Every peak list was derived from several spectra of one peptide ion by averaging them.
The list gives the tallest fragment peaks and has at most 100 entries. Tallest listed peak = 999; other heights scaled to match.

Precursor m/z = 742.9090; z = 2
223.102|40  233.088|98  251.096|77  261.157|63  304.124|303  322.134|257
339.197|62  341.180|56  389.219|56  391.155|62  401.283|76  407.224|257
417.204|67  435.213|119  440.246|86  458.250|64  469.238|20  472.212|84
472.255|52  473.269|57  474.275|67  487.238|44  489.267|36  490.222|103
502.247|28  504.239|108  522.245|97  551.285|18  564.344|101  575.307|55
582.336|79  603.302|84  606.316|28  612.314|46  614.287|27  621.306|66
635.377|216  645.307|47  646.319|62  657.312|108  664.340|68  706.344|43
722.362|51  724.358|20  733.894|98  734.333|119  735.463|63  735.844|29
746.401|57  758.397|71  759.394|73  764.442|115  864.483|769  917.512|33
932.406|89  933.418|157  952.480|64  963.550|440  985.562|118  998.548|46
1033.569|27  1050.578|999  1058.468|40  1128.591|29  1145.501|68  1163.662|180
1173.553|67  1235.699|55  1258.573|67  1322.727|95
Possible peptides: {"YSAISVTQAYLLR": "99%"}
PTMs: none; Elemental formula: C68H109N17O20; Calculated monoisotopic mass: 1483.8035 Da; Bonds covered: 9 of 12
Labelled peaks:
401.28,y3
564.34,y4
635.38,y5
864.48,y7
963.55,y8
1050.58,y9
1163.66,y10
582.34,y10++
251.10,b2
322.13,b3
435.21,b4
522.25,b5
621.31,b6
722.36,b7
746.40,y6-NH3
473.27,y8-H2O++
1033.57,y9-NH3
233.09,b2-H2O
304.12,b3-H2O
417.20,b4-H2O
504.24,b5-H2O
603.30,b6-H2O
223.10,a2
407.22,a4
733.89,precursor-H2O++

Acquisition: The sample was sourced from Zea mays. Peptides were fragmented with CID.